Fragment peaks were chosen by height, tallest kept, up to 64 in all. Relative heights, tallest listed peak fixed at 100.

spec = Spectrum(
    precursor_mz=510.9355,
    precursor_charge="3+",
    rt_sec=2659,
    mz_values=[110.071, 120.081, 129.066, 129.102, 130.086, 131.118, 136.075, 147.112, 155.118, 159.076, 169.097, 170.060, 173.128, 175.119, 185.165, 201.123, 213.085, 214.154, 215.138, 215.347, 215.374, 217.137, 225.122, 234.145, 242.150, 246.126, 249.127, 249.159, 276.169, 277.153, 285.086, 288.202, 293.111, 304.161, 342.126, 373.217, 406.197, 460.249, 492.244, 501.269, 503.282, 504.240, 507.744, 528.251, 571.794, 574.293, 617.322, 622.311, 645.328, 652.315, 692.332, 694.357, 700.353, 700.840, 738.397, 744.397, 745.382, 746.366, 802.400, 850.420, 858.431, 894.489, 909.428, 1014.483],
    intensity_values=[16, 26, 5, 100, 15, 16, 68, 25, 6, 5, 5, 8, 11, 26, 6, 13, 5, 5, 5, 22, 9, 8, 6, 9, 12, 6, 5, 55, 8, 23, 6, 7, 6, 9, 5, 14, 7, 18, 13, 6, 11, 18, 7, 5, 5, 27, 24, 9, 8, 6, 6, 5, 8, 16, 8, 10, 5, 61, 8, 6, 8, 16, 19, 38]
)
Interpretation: unassigned
Precursor neutral mass: 1529.785 Da

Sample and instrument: Proteins were proteolysed with trypsin. Data were collected with HCD fragmentation on Q Exactive HF-X.